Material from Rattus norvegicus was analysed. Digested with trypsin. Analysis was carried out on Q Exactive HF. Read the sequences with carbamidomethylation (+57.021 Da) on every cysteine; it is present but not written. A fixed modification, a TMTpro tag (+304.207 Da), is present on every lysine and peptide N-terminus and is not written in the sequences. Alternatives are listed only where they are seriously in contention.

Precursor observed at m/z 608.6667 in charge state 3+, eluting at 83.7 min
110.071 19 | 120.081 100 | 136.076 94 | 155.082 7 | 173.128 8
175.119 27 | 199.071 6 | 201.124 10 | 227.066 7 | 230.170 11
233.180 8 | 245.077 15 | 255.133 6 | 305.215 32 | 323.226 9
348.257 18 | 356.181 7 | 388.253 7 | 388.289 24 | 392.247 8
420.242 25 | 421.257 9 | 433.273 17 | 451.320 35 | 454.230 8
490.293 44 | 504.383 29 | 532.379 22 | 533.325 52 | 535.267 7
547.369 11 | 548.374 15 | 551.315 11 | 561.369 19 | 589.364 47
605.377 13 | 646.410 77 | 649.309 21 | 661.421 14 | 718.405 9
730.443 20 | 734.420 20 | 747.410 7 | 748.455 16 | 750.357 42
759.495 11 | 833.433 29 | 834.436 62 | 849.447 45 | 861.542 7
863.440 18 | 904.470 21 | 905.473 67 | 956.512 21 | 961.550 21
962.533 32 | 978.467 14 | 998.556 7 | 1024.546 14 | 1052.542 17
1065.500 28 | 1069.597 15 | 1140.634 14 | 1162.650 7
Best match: DILLSDLTNCTVR
Probability: 99%
Modifications: only the fixed ones
Molecular formula: C71[13C]7H135N19[15N]2O26S
Theoretical neutral mass: 1822.9783 Da
Backbone bonds with an ion: 10 of 12
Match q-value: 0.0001
Protein's organism: Rattus norvegicus
Residues whose order the peaks leave open: C10-V12
Fragment assignments:
175.12 → y1
305.22 → tag ion
392.25 → a1
420.24 → b1
533.33 → b2
535.27 → y4
646.41 → b3
649.31 → y5
750.36 → y6
759.50 → b4
863.44 → y7
961.55 → b6
978.47 → y8
1065.50 → y9